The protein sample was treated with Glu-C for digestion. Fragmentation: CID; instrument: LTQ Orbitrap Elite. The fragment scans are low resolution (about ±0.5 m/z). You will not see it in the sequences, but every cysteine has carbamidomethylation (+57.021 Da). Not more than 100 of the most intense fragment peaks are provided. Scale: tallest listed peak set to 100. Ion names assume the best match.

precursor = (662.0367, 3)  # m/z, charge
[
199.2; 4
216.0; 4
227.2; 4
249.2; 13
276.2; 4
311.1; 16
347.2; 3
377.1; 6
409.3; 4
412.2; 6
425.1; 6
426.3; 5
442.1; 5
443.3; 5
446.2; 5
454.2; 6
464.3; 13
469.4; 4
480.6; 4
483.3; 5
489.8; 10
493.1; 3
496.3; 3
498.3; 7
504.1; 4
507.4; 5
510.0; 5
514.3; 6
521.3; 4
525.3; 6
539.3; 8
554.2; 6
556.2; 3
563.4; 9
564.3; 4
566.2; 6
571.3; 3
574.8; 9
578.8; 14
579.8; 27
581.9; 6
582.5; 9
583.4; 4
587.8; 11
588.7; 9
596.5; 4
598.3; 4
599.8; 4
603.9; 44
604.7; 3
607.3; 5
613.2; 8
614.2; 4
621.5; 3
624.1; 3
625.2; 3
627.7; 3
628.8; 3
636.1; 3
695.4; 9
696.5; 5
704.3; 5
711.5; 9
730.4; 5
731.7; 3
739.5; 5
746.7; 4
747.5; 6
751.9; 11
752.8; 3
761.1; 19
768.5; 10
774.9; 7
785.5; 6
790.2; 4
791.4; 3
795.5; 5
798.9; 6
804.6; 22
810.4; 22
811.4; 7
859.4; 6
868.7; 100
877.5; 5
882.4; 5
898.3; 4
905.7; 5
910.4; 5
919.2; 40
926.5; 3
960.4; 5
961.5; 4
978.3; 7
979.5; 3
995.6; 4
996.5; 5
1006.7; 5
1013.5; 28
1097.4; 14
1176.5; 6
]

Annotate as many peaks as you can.
y2 +TE at 249.2, y4 +SK at 464.3, y5 +V at 563.4, y8 +GEQ at 877.5, y9(2+) +T at 489.8, y11(2+) +PV at 587.8, b5 at 483.3, b6 +V at 582.5, b7 +L at 695.4, b8 +D at 810.4, b10 +PV at 1006.7, b14(2+) at 711.5, b15(2+) +V at 761.1, b16(2+) +S at 804.6, b17(2+) +K at 868.7, b18(2+) +T at 919.2, b18(3+) at 613.2, y11-H2O(2+) at 578.8, y14(2+) or b15-H2O(2+) at 751.9, y5+i at 564.3, b6+i at 583.4, b7+i at 696.5, b8+i at 811.4

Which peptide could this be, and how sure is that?
AVKALVLDPVTGEQVSKTE
How sure: confident, 99%

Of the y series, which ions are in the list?
y2, y4, y5, y8, y9 and y11.